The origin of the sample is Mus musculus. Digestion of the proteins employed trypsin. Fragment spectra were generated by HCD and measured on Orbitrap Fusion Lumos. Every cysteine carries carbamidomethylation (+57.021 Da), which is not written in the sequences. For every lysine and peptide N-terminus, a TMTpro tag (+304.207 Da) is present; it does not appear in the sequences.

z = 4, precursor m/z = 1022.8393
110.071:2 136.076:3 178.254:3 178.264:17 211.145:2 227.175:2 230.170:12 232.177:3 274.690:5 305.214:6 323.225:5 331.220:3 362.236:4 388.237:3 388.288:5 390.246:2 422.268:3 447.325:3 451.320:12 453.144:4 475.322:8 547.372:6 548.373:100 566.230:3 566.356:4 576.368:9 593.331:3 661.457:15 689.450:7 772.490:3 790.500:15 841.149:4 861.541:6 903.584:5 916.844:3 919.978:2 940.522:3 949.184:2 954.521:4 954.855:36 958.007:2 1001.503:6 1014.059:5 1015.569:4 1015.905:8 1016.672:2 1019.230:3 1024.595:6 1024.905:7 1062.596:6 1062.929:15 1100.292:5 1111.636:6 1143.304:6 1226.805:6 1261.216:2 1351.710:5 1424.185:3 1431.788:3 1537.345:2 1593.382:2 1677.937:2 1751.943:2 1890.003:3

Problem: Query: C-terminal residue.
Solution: Lysine (K).

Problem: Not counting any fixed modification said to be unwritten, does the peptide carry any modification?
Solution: No, none.

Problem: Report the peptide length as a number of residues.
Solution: 30 residues in total.

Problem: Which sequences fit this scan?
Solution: GITITAYSPLGSPDRPSAKPEDPLLLEIPK [near certain]

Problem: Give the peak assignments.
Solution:
| m/z | ion |
|---|---|
| 451.320 | y1 |
| 548.373 | y2 |
| 274.690 | y2^2 |
| 661.457 | y3 |
| 903.584 | y5 |
| 1016.672 | y6 |
| 1226.805 | y8 |
| 362.236 | b1 |
| 475.322 | b2 |
| 576.368 | b3 |
| 689.450 | b4 |
| 790.500 | b5 |
| 861.541 | b6 |
| 1024.595 | b7 |
| 1111.636 | b8 |
| 1261.216 | b19^2 |
| 841.149 | b19^3 |
| 1431.788 | b22^2 |
| 954.855 | b22^3 |
| 1024.905 | b24^3 |
| 1593.382 | b25^2 |
| 1062.596 | b25^3 |
| 1100.292 | b26^3 |
| 1143.304 | b27^3 |
| 772.490 | b5-18 |
| 447.325 | a2 |
| 211.145 | PL internal |
| 227.175 | LL internal |
| 566.356 | PLLLE internal |
| 136.076 | Y immonium |
| 305.214 | tag ion |
| 1062.929 | b25^3 isotope |

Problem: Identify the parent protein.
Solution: aldose reductase (Akr1b10, Q8BIV6), residues 204 to 233.

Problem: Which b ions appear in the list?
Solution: b1, b2, b3, b4, b5, b6, b7, b8, b19, b22, b24, b25, b26 and b27.

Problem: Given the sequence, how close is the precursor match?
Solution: That is an error of -2.7 ppm, since the calculated m/z is 1022.8420.

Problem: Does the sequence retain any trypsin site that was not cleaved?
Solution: No, none.